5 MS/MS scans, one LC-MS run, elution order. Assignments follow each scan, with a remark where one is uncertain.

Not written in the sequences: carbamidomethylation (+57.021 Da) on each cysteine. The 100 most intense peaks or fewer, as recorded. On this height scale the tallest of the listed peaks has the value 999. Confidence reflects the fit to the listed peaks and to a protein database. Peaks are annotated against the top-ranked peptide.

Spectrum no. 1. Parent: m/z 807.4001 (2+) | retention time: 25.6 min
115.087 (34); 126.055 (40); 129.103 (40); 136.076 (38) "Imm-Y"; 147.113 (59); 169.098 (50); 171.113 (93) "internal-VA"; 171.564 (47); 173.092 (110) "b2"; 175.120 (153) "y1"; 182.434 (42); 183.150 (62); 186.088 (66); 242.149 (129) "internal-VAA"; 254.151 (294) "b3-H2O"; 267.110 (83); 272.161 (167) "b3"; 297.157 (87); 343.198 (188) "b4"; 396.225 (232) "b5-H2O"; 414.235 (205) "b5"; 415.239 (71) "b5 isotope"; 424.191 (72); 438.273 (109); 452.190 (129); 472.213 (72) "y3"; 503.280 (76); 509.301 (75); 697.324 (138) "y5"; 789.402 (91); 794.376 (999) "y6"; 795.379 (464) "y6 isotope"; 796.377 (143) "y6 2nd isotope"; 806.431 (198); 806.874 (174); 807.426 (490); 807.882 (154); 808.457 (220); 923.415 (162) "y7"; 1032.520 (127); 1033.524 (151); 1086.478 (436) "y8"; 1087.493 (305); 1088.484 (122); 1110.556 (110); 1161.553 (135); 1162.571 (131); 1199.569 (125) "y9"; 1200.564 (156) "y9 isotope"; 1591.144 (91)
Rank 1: ATVAAIYEPPQHCR selected as M+1
Posterior probability: 0.99
Close rivals: none

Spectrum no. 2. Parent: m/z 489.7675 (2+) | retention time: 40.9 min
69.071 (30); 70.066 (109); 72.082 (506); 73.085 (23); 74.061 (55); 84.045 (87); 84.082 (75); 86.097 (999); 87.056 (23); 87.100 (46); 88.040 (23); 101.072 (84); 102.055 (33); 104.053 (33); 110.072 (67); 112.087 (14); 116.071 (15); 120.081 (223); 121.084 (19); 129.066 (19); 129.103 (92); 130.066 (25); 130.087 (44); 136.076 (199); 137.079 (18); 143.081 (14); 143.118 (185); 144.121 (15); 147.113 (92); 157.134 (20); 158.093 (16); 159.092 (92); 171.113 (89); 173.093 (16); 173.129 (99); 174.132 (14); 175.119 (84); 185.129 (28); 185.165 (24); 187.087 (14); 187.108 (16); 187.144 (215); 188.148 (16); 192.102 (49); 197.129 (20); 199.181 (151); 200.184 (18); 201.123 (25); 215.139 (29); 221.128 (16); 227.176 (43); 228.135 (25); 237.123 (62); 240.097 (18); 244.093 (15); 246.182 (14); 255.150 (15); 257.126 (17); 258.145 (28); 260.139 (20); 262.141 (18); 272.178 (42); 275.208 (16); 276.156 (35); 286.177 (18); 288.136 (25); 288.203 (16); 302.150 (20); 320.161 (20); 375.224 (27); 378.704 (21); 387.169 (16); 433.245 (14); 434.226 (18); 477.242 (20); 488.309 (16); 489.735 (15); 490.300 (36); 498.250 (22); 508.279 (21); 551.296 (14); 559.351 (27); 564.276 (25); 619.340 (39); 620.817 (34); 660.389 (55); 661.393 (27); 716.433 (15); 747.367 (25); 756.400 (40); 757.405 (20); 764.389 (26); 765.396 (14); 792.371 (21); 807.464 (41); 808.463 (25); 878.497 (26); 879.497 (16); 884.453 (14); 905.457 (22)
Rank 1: unknown

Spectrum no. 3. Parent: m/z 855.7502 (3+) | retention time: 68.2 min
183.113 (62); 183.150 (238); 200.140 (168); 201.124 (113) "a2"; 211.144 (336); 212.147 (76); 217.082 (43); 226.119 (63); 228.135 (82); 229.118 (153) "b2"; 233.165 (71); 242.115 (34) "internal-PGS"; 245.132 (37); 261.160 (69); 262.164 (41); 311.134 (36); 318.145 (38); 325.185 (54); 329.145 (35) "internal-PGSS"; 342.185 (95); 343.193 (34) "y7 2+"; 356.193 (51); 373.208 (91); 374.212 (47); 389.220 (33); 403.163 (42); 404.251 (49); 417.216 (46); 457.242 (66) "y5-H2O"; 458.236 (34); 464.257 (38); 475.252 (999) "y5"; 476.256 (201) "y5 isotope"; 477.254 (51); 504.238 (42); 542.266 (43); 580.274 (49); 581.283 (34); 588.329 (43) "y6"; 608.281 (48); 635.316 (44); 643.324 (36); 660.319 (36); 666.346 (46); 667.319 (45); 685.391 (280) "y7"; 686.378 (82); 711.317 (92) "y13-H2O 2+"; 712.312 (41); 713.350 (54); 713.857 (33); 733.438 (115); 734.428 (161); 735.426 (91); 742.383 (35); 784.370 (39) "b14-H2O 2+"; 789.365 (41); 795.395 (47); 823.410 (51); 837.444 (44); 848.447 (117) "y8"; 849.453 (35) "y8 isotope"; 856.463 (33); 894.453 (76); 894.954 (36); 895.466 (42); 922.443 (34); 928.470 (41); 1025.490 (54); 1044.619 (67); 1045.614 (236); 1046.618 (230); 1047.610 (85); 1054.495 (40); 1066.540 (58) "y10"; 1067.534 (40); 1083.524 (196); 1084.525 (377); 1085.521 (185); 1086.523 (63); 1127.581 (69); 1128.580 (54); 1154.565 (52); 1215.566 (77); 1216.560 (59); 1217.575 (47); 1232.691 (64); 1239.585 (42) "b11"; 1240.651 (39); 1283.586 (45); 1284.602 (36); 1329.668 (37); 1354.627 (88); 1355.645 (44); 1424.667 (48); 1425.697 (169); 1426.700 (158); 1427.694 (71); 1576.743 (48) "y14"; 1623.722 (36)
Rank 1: LDSSEMLLVHNMQSMYPIPGSSK selected as M+1
Posterior probability: 0.90
Close rivals: none

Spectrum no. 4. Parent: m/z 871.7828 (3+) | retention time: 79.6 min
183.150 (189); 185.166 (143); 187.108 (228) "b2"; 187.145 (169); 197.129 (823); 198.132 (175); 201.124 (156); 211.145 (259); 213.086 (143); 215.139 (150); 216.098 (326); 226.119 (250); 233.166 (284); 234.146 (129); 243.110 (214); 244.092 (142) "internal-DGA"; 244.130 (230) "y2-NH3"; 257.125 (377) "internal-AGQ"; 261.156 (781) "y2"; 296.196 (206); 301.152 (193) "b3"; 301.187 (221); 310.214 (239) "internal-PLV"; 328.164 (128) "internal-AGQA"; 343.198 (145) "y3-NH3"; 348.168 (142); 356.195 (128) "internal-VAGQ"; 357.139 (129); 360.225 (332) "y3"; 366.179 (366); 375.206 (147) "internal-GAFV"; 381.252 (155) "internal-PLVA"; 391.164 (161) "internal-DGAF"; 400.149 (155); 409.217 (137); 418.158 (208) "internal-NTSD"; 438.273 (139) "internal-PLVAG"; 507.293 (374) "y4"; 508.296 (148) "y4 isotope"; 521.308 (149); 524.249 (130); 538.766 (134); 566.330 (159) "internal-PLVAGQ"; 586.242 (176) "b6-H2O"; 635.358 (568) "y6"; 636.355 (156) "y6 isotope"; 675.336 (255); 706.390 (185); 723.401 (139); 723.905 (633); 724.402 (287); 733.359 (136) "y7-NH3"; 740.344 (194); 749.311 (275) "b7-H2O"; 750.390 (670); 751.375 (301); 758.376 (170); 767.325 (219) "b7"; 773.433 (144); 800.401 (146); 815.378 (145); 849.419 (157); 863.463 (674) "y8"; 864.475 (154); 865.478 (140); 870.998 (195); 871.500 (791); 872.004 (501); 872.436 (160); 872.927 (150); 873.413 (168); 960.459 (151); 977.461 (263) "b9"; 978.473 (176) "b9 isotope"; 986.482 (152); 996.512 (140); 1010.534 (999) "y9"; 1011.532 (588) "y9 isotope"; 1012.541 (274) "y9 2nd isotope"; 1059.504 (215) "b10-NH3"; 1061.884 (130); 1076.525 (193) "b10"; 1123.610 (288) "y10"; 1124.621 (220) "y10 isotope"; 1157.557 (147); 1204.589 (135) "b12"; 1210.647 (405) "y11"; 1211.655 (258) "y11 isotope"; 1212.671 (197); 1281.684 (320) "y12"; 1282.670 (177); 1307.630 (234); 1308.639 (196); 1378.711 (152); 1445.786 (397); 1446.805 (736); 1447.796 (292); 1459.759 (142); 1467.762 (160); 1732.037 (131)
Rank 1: SVNTSDYPLVAGQASIFLDGAFVNK
Posterior probability: 0.99
Close rivals: none

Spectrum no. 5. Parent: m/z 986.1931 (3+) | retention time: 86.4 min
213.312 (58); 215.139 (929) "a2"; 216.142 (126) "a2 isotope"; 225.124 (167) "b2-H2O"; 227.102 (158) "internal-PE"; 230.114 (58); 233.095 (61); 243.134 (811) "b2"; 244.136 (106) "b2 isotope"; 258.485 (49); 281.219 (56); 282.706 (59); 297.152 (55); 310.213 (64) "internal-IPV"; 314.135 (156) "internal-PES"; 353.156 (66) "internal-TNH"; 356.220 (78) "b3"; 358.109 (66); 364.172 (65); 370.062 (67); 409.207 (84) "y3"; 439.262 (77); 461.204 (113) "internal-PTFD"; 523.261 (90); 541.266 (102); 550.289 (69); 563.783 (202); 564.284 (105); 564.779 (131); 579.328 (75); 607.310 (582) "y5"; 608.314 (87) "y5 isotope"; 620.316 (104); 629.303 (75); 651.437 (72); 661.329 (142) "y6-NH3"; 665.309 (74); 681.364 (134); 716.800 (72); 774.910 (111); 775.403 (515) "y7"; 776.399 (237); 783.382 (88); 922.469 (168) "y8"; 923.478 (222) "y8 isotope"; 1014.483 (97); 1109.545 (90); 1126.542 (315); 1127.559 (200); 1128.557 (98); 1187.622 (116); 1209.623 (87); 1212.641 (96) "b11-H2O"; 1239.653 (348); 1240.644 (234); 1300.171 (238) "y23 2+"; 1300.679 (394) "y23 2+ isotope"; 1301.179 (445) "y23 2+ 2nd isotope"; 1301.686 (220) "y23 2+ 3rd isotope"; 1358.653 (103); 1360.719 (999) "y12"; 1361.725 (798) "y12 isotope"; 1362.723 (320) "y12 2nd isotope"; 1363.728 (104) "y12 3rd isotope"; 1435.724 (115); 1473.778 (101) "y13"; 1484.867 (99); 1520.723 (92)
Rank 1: EILPESSFLLTNHIPVLEFPAPTFDK selected as M+2
Posterior probability: 0.85
Close rivals: none

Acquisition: Enzyme used for proteolysis: trypsin. Tandem mass spectra were obtained by HCD.